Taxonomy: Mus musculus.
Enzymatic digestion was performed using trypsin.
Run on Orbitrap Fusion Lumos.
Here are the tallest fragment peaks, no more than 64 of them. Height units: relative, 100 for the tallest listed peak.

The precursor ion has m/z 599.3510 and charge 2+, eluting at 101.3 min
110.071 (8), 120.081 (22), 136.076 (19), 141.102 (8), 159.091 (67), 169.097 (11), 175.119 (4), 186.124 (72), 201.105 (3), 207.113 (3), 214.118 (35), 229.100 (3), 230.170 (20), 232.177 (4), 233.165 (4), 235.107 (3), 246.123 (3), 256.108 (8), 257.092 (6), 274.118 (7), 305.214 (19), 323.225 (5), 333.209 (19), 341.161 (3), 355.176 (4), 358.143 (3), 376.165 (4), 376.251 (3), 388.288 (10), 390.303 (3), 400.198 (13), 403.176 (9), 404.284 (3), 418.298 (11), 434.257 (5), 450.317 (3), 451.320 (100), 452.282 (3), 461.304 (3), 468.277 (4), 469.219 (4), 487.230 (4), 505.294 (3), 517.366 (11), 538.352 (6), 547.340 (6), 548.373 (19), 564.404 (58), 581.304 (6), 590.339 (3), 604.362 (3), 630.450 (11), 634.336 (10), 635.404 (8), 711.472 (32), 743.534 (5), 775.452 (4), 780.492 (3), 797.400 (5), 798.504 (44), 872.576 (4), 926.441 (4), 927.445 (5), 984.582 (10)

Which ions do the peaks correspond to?
451.320 (y1), 564.404 (y2), 711.472 (y3), 798.504 (y4), 984.582 (y5), 214.118 (b2), 400.198 (b3), 487.230 (b4), 780.492 (y4-H2O), 469.219 (b4-H2O), 186.124 (a2), 207.113 (internal-SF-CO), 235.107 (internal-SF), 246.123 (internal-WS-CO), 256.108 (internal-WS-H2O), 274.118 (internal-WS), 120.081 (F immonium), 159.091 (W immonium), 305.214 (intact tag)

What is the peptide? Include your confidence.
NVWSFLK(+304.21), almost certain, 98%

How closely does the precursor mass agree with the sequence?
m/z (calc) = 599.3512; error = -0.3 ppm.

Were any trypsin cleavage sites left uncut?
Zero.

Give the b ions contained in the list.
b2, b3 and b4.

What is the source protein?
Protein transport protein Sec31A (Sec31a, Q3UPL0), residues 471 to 477.